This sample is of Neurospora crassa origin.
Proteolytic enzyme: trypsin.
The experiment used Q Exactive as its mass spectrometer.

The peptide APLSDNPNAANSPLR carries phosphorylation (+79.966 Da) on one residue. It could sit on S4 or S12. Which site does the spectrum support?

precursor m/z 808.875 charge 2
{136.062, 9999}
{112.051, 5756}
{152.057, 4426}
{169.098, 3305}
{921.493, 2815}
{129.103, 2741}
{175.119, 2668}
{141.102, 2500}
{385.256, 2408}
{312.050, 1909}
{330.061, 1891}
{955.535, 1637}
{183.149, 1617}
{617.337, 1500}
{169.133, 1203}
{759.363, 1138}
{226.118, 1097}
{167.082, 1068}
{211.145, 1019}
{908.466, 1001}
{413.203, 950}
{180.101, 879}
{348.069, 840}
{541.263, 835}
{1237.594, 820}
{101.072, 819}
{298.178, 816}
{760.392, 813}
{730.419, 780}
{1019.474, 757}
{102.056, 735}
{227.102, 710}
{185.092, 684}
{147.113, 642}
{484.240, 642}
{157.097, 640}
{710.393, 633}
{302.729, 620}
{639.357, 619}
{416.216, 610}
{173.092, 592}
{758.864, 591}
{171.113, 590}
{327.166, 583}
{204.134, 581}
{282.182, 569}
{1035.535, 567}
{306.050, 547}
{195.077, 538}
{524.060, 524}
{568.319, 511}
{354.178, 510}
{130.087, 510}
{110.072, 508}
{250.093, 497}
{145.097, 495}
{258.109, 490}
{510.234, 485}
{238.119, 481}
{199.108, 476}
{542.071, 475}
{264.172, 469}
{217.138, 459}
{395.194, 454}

Modification site S12, peptide APLSDNPNAANS(ph)PLR. b5 at 484.240, y9²⁺ at 510.234 and y9 at 1019.474: consistent with S12, not with S4.

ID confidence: confident
Ion assignments:
* 169.098 = b2
* 921.493 = y9-H3PO4
* 175.119 = y1
* 141.102 = a2
* 385.256 = y3
* 413.203 = int. PLSD
* 1237.594 = y12-H3PO4
* 298.178 = int. PLS
* 1019.474 = y9
* 484.240 = b5
* 710.393 = y7-H3PO4
* 639.357 = y6-H3PO4
* 282.182 = b3
* 1035.535 = y10-H3PO4
* 568.319 = y5-H3PO4
* 354.178 = int. PNAA
* 510.234 = y9²⁺
* 264.172 = b3-H2O